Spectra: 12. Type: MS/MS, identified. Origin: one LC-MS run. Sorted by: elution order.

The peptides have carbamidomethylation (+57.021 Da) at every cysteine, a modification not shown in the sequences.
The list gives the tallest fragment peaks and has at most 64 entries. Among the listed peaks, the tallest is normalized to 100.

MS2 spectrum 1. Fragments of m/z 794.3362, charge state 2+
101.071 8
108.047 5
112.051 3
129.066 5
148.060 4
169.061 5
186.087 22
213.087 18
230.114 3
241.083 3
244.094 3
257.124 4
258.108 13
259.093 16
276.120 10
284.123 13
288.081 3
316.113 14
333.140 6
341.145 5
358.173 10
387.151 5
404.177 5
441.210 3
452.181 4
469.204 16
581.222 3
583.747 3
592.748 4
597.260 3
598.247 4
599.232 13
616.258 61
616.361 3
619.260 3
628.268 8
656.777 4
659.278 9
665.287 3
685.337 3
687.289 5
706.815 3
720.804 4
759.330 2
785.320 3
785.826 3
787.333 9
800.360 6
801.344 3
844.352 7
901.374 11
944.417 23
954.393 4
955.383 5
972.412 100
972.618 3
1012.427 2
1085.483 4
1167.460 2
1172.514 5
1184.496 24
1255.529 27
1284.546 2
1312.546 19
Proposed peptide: GDDQSRQGGAPDAGQE (almost certain)
Matched intensity: 89%; Bonds covered: 12 of 15; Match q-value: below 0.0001; Source protein: T-complex protein 1 subunit gamma (CCT3, P49368); Measured neutral mass: 1586.658 Da
Fragment matches:
b10 972.41
y6 616.26
b13 1255.53
b12 1184.50
a10 944.42
internal-QG 186.09
b14 1312.55
internal-PD 213.09
y2-NH3 259.09
internal-PDAGQ 469.20
y3-NH3 316.11
y2-H2O 258.11
internal-APD 284.12
y6-NH3 599.23
b9 901.37
y2 276.12
b7 787.33
b6 659.28
imm(Q) 101.07
b13^2 628.27
b8 844.35
y3 333.14
y4-NH3 387.15
internal-GA 129.07
b10-NH3 955.38
y7 687.29
y4 404.18
internal-GAPD 341.15
y12 1172.51
y1 148.06
b12^2 592.75
b14^2 656.78
internal-AGQ 257.12
y6-H2O 598.25
b15^2 720.80
b10-H2O 954.39
y11 1085.48
precursor-NH3^2 785.83
internal-DQ 244.09
b12-H2O^2 583.75
precursor-H2O^2 785.32
b13-H2O^2 619.26
b3 288.08
y9 801.34
b12-NH3 1167.46

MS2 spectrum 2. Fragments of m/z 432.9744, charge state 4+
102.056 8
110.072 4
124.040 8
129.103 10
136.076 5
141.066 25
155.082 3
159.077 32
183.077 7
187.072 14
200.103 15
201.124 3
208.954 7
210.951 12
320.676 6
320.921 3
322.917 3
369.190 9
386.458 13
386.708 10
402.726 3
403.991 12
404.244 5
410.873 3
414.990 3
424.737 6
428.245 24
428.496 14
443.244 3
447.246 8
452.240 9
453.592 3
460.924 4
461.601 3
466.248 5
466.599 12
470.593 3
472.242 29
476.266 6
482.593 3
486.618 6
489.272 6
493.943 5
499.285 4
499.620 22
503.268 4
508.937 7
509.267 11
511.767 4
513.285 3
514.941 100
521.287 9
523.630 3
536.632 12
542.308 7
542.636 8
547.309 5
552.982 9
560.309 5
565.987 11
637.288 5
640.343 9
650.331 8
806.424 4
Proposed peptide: GEPEREKPGVESMRK (highly likely)
Matched intensity: 37%; Bonds covered: 6 of 14; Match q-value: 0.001; Source protein: Nck-associated protein 1 (NCKAP1, Q9Y2A7); Measured neutral mass: 1727.868 Da
Fragment matches:
y13^3 514.94
a2 159.08
b2 187.07
y13^4 386.46
y1-H2O 129.10
y13^4+i 386.71
y4 521.29
y8^2 452.24
internal-PEREK 640.34
y5 650.33
imm(E) 102.06
y7 806.42
y12^3 482.59

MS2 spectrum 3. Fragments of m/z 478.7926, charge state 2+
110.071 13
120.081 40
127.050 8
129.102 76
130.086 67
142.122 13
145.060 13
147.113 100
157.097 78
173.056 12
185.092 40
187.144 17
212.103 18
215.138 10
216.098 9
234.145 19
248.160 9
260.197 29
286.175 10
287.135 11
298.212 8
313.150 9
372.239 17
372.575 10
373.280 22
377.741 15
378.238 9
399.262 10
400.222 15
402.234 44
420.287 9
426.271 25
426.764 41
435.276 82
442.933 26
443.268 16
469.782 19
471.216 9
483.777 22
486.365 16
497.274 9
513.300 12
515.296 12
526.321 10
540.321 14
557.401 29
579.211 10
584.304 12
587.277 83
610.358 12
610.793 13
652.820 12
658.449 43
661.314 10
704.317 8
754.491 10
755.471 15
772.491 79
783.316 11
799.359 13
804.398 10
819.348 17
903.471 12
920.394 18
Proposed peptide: SPNTAILIK (almost certain)
Matched intensity: 61%; Bonds covered: 8 of 8; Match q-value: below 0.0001; Source protein: SRC kinase signaling inhibitor 1 (SRCIN1, Q9C0H9); Measured neutral mass: 955.571 Da
Fragment matches:
y1 147.11
y8^2 435.28
y7 772.49
a2 157.10
y1-H2O 129.10
y1-NH3 130.09
y6 658.45
y8-NH3^2 426.76
b2 185.09
y5 557.40
y2 260.20
y8-H2O^2 426.27
y3 373.28
precursor-H2O^2 469.78
internal-PN 212.10
y4 486.37
y7-NH3 755.47
y7-H2O^2 377.74
b6 584.30
internal-PNTAIL 610.36
internal-NTA 287.14
internal-TAI 286.18
internal-TAIL 399.26
internal-NT 216.10
internal-PNT 313.15
y7-NH3^2 378.24
b5 471.22
internal-PNTAI 497.27
internal-AIL 298.21

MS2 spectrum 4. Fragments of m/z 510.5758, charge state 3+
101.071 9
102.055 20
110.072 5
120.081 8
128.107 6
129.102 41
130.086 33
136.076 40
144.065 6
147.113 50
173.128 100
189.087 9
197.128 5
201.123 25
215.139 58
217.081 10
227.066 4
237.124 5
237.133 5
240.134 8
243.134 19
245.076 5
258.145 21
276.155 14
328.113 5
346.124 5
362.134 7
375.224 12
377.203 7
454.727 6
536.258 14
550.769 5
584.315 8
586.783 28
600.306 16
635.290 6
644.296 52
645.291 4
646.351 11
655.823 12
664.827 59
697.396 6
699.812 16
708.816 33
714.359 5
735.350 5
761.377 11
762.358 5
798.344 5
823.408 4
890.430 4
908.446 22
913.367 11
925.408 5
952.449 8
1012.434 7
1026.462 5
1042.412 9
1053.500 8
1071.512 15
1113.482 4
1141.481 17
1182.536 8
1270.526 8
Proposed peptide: LEDTYFDRDVEK (almost certain)
Matched intensity: 59%; Bonds covered: 10 of 11; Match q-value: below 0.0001; Source protein: Hydroxymethylglutaryl-CoA synthase, cytoplasmic (HMGCS1, Q01581); Measured neutral mass: 1528.706 Da
Fragment matches:
a2 215.14
y10^2 644.30
y1 147.11
y1-H2O 129.10
imm(Y) 136.08
y11^2 708.82
y1-NH3 130.09
y9^2 586.78
y7 908.45
y2-H2O 258.15
imm(E) 102.06
b2 243.13
y11-H2O^2 699.81
y8 1071.51
y2 276.16
y8^2 536.26
y3 375.22
y6 761.38
y5 646.35
internal-DT 217.08
internal-DT-CO 189.09
imm(F) 120.08
y8-H2O 1053.50
y10-H2O^2 635.29
y7^2 454.73
internal-EDT-H2O 328.11
internal-ED 245.08
internal-EDT 346.12
internal-ED-H2O 227.07
y7-H2O 890.43

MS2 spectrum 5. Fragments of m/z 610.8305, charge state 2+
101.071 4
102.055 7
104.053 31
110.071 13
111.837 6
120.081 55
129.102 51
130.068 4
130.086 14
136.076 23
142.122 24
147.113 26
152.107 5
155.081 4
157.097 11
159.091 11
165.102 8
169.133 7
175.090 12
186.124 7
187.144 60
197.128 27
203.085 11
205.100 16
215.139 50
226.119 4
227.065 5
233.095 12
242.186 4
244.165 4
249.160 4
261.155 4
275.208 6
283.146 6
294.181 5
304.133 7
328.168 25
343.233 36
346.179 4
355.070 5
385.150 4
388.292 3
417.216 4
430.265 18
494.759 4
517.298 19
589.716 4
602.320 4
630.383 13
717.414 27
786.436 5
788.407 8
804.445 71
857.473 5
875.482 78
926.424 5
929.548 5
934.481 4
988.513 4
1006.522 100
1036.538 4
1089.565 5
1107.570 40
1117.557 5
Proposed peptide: ITMASSLSSPVK (almost certain)
Matched intensity: 74%; Bonds covered: 10 of 11; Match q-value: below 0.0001; Source protein: Ankyrin-3 (ANK3, Q12955); Measured neutral mass: 1219.646 Da
Fragment matches:
y10 1006.52
y9 875.48
y8 804.45
a2 187.14
y1-H2O 129.10
b2 215.14
y11 1107.57
y3 343.23
imm(M) 104.05
b2-H2O 197.13
y7 717.41
y1 147.11
b3-H2O 328.17
y5 517.30
y4 430.27
internal-TM-CO 205.10
y1-NH3 130.09
y6 630.38
internal-TM 233.10
internal-MA-CO 175.09
internal-MA 203.09
internal-TMA 304.13
y9-H2O 857.47
y11-H2O 1089.57
y8-H2O 786.44
y10-H2O 988.51
b4 417.22
precursor-NH3^2 602.32
y10-H2O^2 494.76
b3 346.18

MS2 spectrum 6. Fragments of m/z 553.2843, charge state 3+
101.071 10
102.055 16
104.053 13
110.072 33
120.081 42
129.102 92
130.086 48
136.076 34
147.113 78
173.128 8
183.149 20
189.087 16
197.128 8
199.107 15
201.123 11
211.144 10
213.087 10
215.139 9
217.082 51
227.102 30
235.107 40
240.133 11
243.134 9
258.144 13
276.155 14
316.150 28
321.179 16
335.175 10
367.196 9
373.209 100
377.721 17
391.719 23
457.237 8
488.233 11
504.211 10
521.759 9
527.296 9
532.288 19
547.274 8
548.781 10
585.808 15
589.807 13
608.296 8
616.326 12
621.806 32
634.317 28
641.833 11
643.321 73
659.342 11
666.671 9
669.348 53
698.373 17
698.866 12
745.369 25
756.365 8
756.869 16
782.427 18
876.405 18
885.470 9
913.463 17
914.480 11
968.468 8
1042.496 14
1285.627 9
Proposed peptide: DFIRHLMEKDPEK (almost certain)
Matched intensity: 71%; Bonds covered: 11 of 12; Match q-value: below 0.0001; Source protein: Calcium/calmodulin-dependent protein kinase type 1 (CAMK1, Q14012); Measured neutral mass: 1656.831 Da
Fragment matches:
y3 373.21
y1-H2O 129.10
y1 147.11
b10^2 643.32
b5 669.35
y1-NH3 130.09
imm(F) 120.08
a2 235.11
imm(H) 110.07
internal-PE 227.10
b10-H2O^2 634.32
y6 745.37
b6^2 391.72
b4 532.29
b6 782.43
y7 876.41
y11^2 698.37
b7 913.46
imm(E) 102.06
b9^2 585.81
internal-PE-CO 199.11
b8 1042.50
y2 276.16
y2-H2O 258.14
imm(M) 104.05
y5 616.33
y4 488.23
y10^2 641.83
b5^2 335.18
internal-DP 213.09
internal-MEKD 504.21
b8^2 521.76
b10 1285.63
a7 885.47
b7^2 457.24
precursor-H2O^3 547.27
b12^2 756.37

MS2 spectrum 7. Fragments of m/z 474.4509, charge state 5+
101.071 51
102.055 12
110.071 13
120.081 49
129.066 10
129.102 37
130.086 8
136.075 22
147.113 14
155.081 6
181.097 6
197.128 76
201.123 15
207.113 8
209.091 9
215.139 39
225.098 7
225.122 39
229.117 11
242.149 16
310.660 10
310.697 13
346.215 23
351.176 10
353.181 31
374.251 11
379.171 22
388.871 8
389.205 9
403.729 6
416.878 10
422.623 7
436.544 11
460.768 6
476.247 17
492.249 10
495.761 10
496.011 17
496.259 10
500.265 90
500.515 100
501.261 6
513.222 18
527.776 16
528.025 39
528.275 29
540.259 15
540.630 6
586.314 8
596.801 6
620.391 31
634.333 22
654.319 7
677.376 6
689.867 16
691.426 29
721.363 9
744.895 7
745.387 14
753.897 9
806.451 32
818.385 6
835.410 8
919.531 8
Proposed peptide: ELQPGSHIQSDKEIDAFVRAK (almost certain)
Matched intensity: 46%; Bonds covered: 11 of 20; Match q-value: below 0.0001; Source protein: Choline dehydrogenase, mitochondrial (CHDH, Q8NE62); Measured neutral mass: 2367.218 Da
Fragment matches:
imm(Q) 101.07
imm(F) 120.08
a2 215.14
b2-H2O 225.12
y1-H2O 129.10
y7 806.45
y5 620.39
b3-H2O 353.18
y6 691.43
y6^2 346.22
y17^3 634.33
internal-PGSH 379.17
y12^2 689.87
y2-NH3 201.12
y13-NH3^2 745.39
y1 147.11
imm(H) 110.07
y5^2 310.70
a1 102.06
y3 374.25
y13^2 753.90
y15^3 586.31
y8 919.53
y1-NH3 130.09
y13-H2O^2 744.90
y14^3 540.63
y7^2 403.73

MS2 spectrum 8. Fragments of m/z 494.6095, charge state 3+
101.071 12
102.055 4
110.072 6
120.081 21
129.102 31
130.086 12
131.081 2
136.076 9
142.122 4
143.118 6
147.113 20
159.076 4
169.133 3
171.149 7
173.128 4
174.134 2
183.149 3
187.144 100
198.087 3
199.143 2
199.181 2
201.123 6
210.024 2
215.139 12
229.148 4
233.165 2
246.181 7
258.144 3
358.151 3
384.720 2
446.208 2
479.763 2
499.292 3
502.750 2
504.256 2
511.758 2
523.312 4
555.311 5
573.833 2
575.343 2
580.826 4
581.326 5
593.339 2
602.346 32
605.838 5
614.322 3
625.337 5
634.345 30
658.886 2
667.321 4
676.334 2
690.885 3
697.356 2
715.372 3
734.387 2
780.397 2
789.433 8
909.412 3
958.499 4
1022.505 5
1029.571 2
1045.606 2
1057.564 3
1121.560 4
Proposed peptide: TLGTGSFGRVM(ox)LVK (highly likely)
Matched intensity: 65%; Bonds covered: 6 of 13; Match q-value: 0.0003; Measured neutral mass: 1480.807 Da
Fragment matches:
a2 187.14
y12-CH4SO^2 602.35
y1-H2O 129.10
y12^2 634.35
imm(F) 120.08
y1 147.11
b2 215.14
y1-NH3 130.09
y2 246.18
y10^2 555.31
y12-H2O^2 625.34
y11^2 605.84
y10-CH4SO^2 523.31
internal-GT 159.08
y13^2 690.89
y13-CH4SO^2 658.89
internal-GT-CO 131.08
y11-CH4SO^2 573.83
b10-H2O^2 479.76

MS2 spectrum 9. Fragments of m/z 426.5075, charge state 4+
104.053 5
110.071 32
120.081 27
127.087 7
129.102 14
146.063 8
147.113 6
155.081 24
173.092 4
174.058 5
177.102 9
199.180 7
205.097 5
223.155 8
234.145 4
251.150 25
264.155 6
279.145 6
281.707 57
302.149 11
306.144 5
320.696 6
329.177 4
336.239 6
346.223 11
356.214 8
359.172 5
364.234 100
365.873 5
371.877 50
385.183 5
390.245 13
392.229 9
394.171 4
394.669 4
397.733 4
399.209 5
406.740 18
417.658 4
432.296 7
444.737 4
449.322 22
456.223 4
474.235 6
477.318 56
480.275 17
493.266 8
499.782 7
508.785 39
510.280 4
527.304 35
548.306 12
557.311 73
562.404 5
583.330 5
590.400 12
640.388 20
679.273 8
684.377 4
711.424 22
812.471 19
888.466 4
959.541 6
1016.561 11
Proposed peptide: LIHLIPGFTALHRSK (almost certain)
Matched intensity: 82%; Bonds covered: 12 of 14; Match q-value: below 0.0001; Source protein: Kinase suppressor of Ras 2 (KSR2, Q6VAB6); Measured neutral mass: 1702.001 Da
Fragment matches:
b3 364.23
y10^2 557.31
b4 477.32
y10^3 371.88
y9^2 508.79
y4 527.30
imm(H) 110.07
imm(F) 120.08
internal-IH 251.15
internal-PG 155.08
a4 449.32
y6 711.42
y5 640.39
y7 812.47
y7^2 406.74
y8^2 480.28
y1-H2O 129.10
y3 390.25
b5 590.40
y10-H2O^2 548.31
internal-PGF 302.15
y9 1016.56
b3-H2O 346.22
internal-GF-CO 177.10
y6^2 356.21
internal-IH-CO 223.16
internal-PG-CO 127.09
y9-H2O^2 499.78
a2 199.18
y1 147.11
y4^2 264.16
internal-PGFTA 474.24
y8 959.54
y5^2 320.70
a3 336.24
internal-GFT 306.14
internal-GF 205.10
a5 562.40
y2 234.15
y4-NH3 510.28
internal-TA 173.09
y7-H2O^2 397.73

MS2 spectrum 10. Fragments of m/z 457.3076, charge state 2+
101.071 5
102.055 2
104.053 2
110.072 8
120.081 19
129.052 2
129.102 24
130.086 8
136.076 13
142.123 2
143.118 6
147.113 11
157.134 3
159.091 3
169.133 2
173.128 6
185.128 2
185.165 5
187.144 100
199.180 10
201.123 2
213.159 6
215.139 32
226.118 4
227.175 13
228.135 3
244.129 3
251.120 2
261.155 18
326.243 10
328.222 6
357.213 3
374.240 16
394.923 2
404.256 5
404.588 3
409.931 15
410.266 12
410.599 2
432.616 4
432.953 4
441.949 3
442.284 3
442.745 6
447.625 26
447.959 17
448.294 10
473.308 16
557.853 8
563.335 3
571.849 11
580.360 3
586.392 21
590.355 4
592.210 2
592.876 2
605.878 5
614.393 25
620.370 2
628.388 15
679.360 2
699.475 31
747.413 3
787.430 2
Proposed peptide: TLLLVLNK (almost certain)
Matched intensity: 55%; Bonds covered: 6 of 7; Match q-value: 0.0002; Measured neutral mass: 912.601 Da
Fragment matches:
a2 187.14
b2 215.14
y6 699.48
y1-H2O 129.10
y5 586.39
y2 261.16
y3 374.24
y4 473.31
internal-LL 227.18
y1 147.11
internal-LLV 326.24
internal-LL-CO 199.18
y1-NH3 130.09
internal-LV 213.16
b3 328.22
internal-LV-CO 185.17
y2-NH3 244.13
internal-LN 228.14
y3-NH3 357.21

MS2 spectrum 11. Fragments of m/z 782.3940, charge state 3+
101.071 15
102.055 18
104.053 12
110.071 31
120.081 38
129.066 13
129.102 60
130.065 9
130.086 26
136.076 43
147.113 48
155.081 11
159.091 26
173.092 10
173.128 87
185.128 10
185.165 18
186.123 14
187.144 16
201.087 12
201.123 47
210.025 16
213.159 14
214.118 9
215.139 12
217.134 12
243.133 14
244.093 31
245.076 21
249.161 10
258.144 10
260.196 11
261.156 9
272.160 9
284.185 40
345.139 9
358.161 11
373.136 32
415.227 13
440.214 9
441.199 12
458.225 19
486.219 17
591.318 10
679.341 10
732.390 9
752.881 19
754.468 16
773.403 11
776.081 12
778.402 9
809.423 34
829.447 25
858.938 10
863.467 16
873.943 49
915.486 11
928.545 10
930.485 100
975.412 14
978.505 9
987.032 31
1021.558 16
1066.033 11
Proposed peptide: AGDEILEINNRAADALNSSMLK (almost certain)
Matched intensity: 43%; Bonds covered: 11 of 21; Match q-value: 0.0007; Source protein: Rho guanine nucleotide exchange factor TIAM1 (TIAM1, Q13009); Measured neutral mass: 2344.160 Da
Fragment matches:
y17^2 930.49
y1-H2O 129.10
y16^2 873.94
y1 147.11
y15^2 809.42
b4 373.14
b3 244.09
y18^2 987.03
y1-NH3 130.09
a5 458.23
y14^2 752.88
imm(E) 102.06
b5 486.22
y8 863.47
a2 101.07
b2 129.07
imm(M) 104.05
internal-DEI 358.16
y2 260.20
y6 679.34
a4 345.14

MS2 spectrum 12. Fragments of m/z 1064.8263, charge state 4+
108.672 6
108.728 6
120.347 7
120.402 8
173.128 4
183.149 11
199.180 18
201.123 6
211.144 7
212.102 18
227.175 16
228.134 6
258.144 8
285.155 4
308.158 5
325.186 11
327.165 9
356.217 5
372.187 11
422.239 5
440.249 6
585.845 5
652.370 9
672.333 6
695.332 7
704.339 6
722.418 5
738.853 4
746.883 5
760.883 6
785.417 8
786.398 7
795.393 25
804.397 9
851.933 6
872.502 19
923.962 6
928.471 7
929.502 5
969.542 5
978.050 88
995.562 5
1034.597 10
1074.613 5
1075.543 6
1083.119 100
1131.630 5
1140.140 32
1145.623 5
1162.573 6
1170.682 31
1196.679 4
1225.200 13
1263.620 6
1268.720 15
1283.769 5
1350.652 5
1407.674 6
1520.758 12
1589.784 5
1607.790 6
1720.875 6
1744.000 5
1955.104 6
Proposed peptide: LLEGEETRFSTSGLSISGLNPLPNPSYLLPPRILSATTSK (almost certain)
Matched intensity: 88%; Bonds covered: 20 of 39; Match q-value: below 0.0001; Source protein: Alpha-internexin (INA, Q16352); Measured neutral mass: 4255.276 Da
Fragment matches:
y20^2 1083.12
y18^2 978.05
y21^2 1140.14
y11 1170.68
b15-H2O^2 795.39
y16^2 872.50
a2 199.18
internal-NP 212.10
b2 227.18
y24^2 1268.72
y23^2 1225.20
b14 1520.76
internal-LNP 325.19
internal-PL-CO 183.15
internal-SGLN 372.19
y19^2 1034.60
b15^2 804.40
y18^3 652.37
internal-SGL 258.14
b8 928.47
b13-H2O^2 695.33
internal-PL 211.14
b11 1263.62
b13 1407.67
b10 1162.57
y18 1955.10
b16-H2O^2 851.93
b13^2 704.34
b16 1720.88
b14^2 760.88
internal-LS 201.12
b15 1607.79
internal-PNPSYL 672.33
b9 1075.54
internal-LN 228.13
b18-H2O^2 923.96
y21-NH3^2 1131.63
y28^3 969.54
y20-NH3^2 1074.61
internal-NPLP 422.24
y11^2 585.85
y12 1283.77
b12 1350.65
b3 356.22
b15-H2O 1589.78
y20^3 722.42
y16 1744.00
internal-GLN 285.16
internal-LS-CO 173.13
y22^2 1196.68

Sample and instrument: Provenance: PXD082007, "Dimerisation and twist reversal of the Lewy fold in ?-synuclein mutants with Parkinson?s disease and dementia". In terms of species, the sample is from Homo sapiens. Enzymatic digestion was performed using trypsin. Tandem mass spectra were obtained by HCD.